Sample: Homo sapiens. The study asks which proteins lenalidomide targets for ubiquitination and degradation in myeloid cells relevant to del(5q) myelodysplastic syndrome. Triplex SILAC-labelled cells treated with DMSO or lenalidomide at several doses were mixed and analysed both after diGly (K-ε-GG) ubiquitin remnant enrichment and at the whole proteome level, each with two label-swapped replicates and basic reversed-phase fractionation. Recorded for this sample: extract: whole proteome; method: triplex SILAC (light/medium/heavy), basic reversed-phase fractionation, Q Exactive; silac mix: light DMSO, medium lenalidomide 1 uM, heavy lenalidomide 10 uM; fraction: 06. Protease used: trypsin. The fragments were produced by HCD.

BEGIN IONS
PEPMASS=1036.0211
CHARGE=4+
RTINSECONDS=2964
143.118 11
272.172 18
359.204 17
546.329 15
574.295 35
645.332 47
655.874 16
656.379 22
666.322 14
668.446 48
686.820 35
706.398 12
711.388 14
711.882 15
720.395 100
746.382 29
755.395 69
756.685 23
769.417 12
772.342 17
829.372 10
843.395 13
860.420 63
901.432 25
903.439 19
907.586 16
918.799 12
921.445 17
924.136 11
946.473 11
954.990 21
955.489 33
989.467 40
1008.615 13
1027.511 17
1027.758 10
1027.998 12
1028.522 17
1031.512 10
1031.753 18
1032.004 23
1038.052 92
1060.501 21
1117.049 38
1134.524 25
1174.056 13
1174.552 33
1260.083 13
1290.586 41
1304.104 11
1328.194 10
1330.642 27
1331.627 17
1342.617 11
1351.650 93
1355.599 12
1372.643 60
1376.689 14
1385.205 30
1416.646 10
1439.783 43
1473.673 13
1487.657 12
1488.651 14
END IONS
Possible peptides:
  KKLNLAPAATTSNEPSGNNPPTHLSLDPTNAENTASQSPR, probability 90%
Mods: none
Molecular formula: C173H282N54O64
Error: +2.0 ppm
Share of listed intensity explained: 67%
Species: Homo sapiens
Order not shown by the fragments: K1-A6, P7-A9, T11-N13, P15-N18, P20-L26, P28-T29, S36-Q37, P39-R40
Peak identities:
* 272.172 = y2
* 359.204 = y3
* 574.295 = y5
* 645.332 = y6
* 746.382 = y7
* 860.420 = y8
* 989.467 = y9
* 1060.501 = y10
* 1174.552 = y11
* 1372.643 = y13
* 686.820 = y13++
* 1487.657 = y14
* 1117.049 = y21++
* 1174.056 = y22++
* 1351.650 = y26++
* 901.432 = y26+++
* 668.446 = b6
* 907.586 = b9
* 1008.615 = b10
* 655.874 = b13++
* 1439.783 = b14
* 720.395 = b14++
* 954.990 = b19++
* 1385.205 = b27++
* 843.395 = y8-NH3
* 1355.599 = y13-NH3
* 1342.617 = y26-H2O++
* 546.329 = b11-H2O++
* 711.388 = b14-H2O++
* 711.882 = b14-NH3++
* 946.473 = b19-NH3++
* 1376.689 = b27-NH3++
* 1031.512 = precursor-H2O++++
* 1031.753 = precursor-NH3++++
* 656.379 = b13++ 13C
* 955.489 = b19++ 13C
* 1032.004 = precursor-NH3++++ 13C
* 1488.651 = y14 13C